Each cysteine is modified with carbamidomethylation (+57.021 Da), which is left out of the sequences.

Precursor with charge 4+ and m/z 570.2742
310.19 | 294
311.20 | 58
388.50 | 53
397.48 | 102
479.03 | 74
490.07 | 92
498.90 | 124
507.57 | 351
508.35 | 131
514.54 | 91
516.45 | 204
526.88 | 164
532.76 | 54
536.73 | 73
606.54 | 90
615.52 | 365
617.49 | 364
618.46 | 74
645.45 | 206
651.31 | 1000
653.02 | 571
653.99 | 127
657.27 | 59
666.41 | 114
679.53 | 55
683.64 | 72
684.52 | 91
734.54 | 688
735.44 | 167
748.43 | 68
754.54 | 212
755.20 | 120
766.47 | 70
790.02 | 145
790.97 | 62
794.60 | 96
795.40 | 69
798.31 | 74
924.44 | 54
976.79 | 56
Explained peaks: 310.19 [y2]; 766.47 [y6]; 516.45 [y8²⁺]; 617.49 [y10²⁺]; 653.02 [y11²⁺]; 734.54 [y12²⁺]; 490.07 [y12³⁺]; 798.31 [y13²⁺]; 532.76 [y13³⁺]; 666.41 [b6-NH3]; 514.54 [b9-H2O²⁺]; 615.52 [b11-H2O²⁺]; 679.53 [b12-H2O²⁺]
Call: QTKPEVQYASDQHINNDYK (good)
PTMs: none
Monoisotopic mass: 2277.0662 Da
Precursor error: +0.7 ppm
Intensity explained: 44%
Bond coverage: 7 of 18
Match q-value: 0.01
From protein: Uncharacterized protein (mhp537, Q600B9)
Position in protein: 151-169
Observed mass: 2277.068 Da

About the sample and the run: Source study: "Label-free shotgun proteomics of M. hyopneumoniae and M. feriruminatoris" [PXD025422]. The study's record names Mesomycoplasma hyopneumoniae 232 and Mycoplasma feriruminatoris. Sample conditions: strain: 232; material: cells; medium: Hayflick medium without glucose with 0.5% sodium pyruvate; time: 48 h growth. Protease: trypsin. How were the spectra acquired? On LTQ Orbitrap Velos, using CID. Fragment tolerance: 0.5 m/z.